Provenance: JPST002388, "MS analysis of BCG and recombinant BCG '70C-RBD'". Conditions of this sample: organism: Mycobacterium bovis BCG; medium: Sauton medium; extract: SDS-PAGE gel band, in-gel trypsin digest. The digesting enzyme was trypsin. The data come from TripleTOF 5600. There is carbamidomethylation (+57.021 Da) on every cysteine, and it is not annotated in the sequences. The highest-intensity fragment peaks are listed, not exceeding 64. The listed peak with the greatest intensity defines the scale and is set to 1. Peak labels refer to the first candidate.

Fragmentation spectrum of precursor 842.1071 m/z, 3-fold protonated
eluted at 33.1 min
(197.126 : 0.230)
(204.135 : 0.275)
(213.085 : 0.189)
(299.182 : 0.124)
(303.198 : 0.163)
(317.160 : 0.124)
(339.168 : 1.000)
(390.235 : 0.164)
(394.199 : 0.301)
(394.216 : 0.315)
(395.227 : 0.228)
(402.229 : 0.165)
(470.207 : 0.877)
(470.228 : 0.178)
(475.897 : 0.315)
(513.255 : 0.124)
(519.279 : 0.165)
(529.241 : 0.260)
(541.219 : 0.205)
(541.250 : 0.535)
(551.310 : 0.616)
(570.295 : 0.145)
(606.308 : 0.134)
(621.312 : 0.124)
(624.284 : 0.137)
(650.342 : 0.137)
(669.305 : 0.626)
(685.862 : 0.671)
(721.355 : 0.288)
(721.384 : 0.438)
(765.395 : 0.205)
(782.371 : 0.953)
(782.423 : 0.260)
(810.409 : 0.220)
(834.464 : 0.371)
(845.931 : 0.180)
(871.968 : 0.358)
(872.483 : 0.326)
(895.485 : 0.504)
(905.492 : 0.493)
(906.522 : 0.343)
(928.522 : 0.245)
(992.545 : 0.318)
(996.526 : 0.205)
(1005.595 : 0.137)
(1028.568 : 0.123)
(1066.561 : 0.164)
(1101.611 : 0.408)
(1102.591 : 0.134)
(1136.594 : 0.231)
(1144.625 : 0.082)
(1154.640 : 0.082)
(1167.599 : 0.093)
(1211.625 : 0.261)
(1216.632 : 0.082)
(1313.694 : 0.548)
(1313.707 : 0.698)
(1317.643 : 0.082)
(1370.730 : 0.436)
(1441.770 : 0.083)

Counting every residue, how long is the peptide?
25 residues.

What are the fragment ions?
b3 (339.168) | b7 (782.371) | b4 (470.207) | y14++ (685.862) | b6 (669.305) | y11++ (551.310) | y13 (1313.694) | b5 (541.250) | b8 (895.485) | y9 (905.492) | y7 (721.384) | y14 (1370.730) | y11 (1101.611) | y8 (834.464) | y18++ (871.968) | y20++ (992.545) | y2 (204.135) | b12 (1211.625) | y19++ (928.522) | b11-H2O (1136.594) | a2 (197.126) | b9 (996.526) | y5 (519.279) | y4 (390.235) | y3 (303.198) | a5 (513.255) | y15 (1441.770) | y12 (1216.632)

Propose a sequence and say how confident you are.
[-17.0265]-QLNMAQIITSAGPDPVAITTESVGK
Confidence: confident
Runners-up: none close

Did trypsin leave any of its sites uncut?
Zero missed sites.